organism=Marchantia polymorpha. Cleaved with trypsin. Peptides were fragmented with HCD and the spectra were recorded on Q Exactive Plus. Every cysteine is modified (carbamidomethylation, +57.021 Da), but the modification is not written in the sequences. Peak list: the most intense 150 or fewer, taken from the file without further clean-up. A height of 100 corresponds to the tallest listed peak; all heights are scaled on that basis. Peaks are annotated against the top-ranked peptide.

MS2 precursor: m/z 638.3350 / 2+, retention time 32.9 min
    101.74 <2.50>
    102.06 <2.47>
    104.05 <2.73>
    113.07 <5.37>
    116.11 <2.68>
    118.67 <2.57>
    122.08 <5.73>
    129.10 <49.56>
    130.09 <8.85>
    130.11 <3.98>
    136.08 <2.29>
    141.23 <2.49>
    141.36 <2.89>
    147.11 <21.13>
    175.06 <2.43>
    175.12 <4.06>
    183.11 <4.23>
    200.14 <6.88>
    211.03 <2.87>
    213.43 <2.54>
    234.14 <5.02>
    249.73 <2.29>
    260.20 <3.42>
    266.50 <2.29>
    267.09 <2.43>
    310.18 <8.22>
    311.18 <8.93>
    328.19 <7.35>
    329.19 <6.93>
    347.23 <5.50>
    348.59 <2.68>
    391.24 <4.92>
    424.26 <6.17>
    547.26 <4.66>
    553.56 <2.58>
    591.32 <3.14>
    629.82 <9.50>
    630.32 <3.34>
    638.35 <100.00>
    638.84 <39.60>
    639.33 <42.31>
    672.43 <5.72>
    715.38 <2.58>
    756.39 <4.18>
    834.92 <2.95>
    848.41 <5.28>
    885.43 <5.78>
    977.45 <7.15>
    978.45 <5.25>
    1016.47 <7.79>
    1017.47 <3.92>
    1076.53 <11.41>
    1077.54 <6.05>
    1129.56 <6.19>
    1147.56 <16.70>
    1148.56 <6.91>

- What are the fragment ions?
  m/z 102.06: imm(E)
m/z 104.05: imm(M)
m/z 129.10: y1-H2O+
m/z 130.09: y1-NH3+
m/z 130.11: y1-H2O+ isotope
m/z 147.11: y1+
m/z 183.11: b2-NH3+
m/z 200.14: b2+
m/z 260.20: y2+
m/z 391.24: y3+
m/z 591.32: y5+
m/z 629.82: p-NH3++
m/z 630.32: p-NH3++ isotope
m/z 756.39: b7+
m/z 848.41: y7+
m/z 885.43: b8+
m/z 977.45: y8+
m/z 978.45: y8+ isotope
m/z 1016.47: b9+
m/z 1017.47: b9+ isotope
m/z 1076.53: y9+
m/z 1077.54: y9+ isotope
m/z 1129.56: b10+
m/z 1147.56: y10+
m/z 1148.56: y10+ isotope

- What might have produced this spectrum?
  1. KAVEEQAEMLK [confident]

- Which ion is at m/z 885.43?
  At m/z 885.43: b8+, corresponding to the first 8 residues (KAVEEQAE), charge 1+.

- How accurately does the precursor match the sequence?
  The calculated m/z equals 638.3343; accordingly, the error equals +1.1 ppm.